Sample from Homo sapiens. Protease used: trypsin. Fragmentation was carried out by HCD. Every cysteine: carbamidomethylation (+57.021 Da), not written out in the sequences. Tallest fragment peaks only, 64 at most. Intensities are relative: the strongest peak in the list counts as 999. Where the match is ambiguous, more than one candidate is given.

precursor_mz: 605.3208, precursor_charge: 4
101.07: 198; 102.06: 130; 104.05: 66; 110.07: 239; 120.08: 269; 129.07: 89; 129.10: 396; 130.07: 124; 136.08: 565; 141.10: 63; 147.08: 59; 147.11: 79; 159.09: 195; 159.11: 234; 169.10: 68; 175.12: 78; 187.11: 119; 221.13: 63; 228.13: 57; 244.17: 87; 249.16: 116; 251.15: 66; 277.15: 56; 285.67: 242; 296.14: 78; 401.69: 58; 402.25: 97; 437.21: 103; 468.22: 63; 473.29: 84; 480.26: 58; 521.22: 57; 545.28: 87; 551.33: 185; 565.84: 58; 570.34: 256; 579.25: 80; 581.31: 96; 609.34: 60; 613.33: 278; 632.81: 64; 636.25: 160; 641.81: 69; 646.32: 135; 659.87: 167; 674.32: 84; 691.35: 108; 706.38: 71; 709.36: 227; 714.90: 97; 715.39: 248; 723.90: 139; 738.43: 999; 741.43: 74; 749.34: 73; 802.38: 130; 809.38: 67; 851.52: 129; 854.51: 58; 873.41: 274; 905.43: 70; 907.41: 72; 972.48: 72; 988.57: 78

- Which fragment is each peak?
    175.12 y1 +R
  402.25 y4 +AVG
  473.29 y5 +A
  570.34 y6 +P
  285.67 y6 2+
  738.43 y8 +PA
  851.52 y9 +L
  988.57 y10 +H
  609.34 y13 2+ +ASA
  659.87 y14 2+ +T
  723.90 y15 2+ +Q
  545.28 b5
  674.32 b6 +E
  802.38 b7 +Q
  401.69 b7 2+
  873.41 b8 +A
  437.21 b8 2+
  972.48 b9 +V
  715.39 y15-NH3 2+
  646.32 a6
  141.10 internal PA-CO
  169.10 internal PA
  228.13 internal VQ
  251.15 internal HL
  296.14 internal SAH
  101.07 imm. Q
  102.06 imm. E
  104.05 imm. M
  110.07 imm. H

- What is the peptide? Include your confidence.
  KSPTMEQAVQTASAHLPAPAAVGR (99%)

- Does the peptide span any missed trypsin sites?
  The enzyme failed to cut after K1, giving a count of 1.

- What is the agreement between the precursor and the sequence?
  m/z (calc) = 605.3194; error = +2.3 ppm.

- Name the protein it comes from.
  Protein LSM14 homolog A (LSM14A, Q8ND56), residues 191 to 214.

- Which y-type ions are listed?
  y1, y4, y5, y6, y8, y9, y10, y13, y14 and y15.